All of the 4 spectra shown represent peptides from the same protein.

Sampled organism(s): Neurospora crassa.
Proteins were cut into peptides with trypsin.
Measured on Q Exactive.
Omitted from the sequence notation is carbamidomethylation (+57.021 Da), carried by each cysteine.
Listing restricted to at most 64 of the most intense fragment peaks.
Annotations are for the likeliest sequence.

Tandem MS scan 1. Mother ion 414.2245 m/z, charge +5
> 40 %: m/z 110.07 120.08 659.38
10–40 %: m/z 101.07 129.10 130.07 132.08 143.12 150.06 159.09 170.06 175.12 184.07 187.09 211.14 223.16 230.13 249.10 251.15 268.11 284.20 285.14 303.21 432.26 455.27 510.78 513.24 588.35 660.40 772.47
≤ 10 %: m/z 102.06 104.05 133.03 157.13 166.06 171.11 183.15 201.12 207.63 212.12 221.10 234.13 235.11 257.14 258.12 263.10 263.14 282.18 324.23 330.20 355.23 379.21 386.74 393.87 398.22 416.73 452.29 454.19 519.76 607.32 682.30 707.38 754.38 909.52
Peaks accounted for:
175.12,y1+ +R
303.21,y2+ +K
432.26,y3+ +E
588.35,y5+ +GV
659.38,y6+ +A
330.20,y6++
772.47,y7+ +L
386.74,y7++
909.52,y8+ +H
455.27,y8++
258.12,b2+ +AW
207.63,y3-H2O++
510.78,y9-NH3++
230.13,a2+
223.16,internal HI-CO
235.11,internal DF-CO
251.15,internal HI
257.14,internal FH-CO
263.10,internal DF
285.14,internal FH
379.21,internal LQH
398.22,internal FHI
513.24,internal FHID
101.07,imm. Q
102.06,imm. E
110.07,imm. H
120.08,imm. F
159.09,imm. W
Rank 1: AWFHIDFLQHLAGVEKR - secure

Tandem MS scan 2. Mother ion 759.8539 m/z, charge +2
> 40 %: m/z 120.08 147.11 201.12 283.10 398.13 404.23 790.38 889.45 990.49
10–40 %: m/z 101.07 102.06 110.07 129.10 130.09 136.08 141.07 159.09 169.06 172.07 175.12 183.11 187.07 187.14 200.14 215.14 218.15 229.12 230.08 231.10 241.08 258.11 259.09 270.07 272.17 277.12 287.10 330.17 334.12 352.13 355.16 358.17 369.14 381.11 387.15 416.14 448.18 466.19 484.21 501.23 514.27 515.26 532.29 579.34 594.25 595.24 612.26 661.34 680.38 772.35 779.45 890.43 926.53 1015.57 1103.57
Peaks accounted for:
147.11,y1+ +K
218.15,y2+ +A
404.23,y3+ +W
532.29,y4+ +Q
661.34,y5+ +E
790.38,y6+ +E
889.45,y7+ +V
990.49,y8+ +T
1103.57,y9+ +L
187.07,b2+ +EG
416.14,b4+ +ND
129.10,y1-H2O+
130.09,y1-NH3+
200.14,y2-H2O+
201.12,y2-NH3+
515.26,y4-NH3+
169.06,b2-H2O+
283.10,b3-H2O+
398.13,b4-H2O+
612.26,b6-H2O+
102.06,a1+
172.07,internal GN
187.14,internal LT-CO
215.14,internal LT
229.12,internal DL
230.08,internal ND
231.10,internal EE-CO
241.08,internal EE-H2O
258.11,internal EQ
259.09,internal EE
287.10,internal GND
330.17,internal DLT
369.14,internal EEQ-H2O
387.15,internal EEQ
101.07,imm. Q
159.09,imm. W
Rank 1: EGNDLTVEEQWAK - secure

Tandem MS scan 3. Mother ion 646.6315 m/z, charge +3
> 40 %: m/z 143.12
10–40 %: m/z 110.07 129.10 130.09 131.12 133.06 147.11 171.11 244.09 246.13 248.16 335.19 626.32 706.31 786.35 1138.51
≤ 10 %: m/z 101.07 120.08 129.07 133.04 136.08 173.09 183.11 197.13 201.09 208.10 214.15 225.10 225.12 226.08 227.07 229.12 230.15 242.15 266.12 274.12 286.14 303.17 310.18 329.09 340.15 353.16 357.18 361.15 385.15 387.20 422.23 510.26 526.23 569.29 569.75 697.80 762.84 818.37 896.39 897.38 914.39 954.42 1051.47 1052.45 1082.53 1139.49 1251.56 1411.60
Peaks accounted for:
147.11,y1+ +K
248.16,y2+ +T
335.19,y3+ +S
422.23,y4+ +S
569.29,y5+ +F
626.32,y6+ +G
786.35,y7+ +C
914.39,y8+ +Q
1051.47,y9+ +H
526.23,y9++
1138.51,y10+ +S
569.75,y10++
1251.56,y11+ +L
1411.60,y12+ +C
706.31,y12++
762.84,y13++ +L
171.11,b2+ +GL
286.14,b3+ +D
896.39,b16++
129.10,y1-H2O+
130.09,y1-NH3+
230.15,y2-H2O+
897.38,y8-NH3+
697.80,y12-NH3++
818.37,y14-NH3++
510.26,b5-NH3+
143.12,a2+
214.15,internal QL-CO
225.10,internal SH
229.12,internal LD
242.15,internal QL
244.09,internal DQ
246.13,internal LC-CO
266.12,internal HQ
274.12,internal LC
353.16,internal SHQ
357.18,internal LDQ
361.15,internal CLS
387.20,internal LCL
101.07,imm. Q
110.07,imm. H
120.08,imm. F
133.04,imm. C(cam)
Rank 1: GLDQLCLSHQCGFSSTK - secure

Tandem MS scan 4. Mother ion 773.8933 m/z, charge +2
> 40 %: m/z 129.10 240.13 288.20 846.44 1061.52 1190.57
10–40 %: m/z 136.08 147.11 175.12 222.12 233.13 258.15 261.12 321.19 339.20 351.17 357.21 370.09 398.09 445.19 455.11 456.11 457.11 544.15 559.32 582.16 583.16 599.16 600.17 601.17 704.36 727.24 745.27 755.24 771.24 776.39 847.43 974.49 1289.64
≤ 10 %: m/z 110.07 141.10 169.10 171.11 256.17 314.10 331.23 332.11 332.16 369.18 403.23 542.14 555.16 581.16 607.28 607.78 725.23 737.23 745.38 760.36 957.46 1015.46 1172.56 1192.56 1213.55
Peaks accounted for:
175.12,y1+ +R
288.20,y2+ +L
403.23,y3+ +D
704.36,y6+ +TAE
846.44,y8+ +AA
974.49,y9+ +Q
1061.52,y10+ +S
1190.57,y11+ +E
1289.64,y12+ +V
258.15,b2+ +EK
357.21,b3+ +V
957.46,y9-NH3+
1172.56,y11-H2O+
240.13,b2-H2O+
339.20,b3-H2O+
Rank 1: EKVESQAATAEDLR - secure

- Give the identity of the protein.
  Methionine synthase (NCU10020, Q7S0I6).

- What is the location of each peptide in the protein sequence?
  EKVESQAATAEDLR (27-40), AWFHIDFLQHLAGVEKR (70-86), GLDQLCLSHQCGFSSTK (338-354), EGNDLTVEEQWAK (355-367).

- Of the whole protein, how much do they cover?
  That is 61 of 385 residues, so 16%.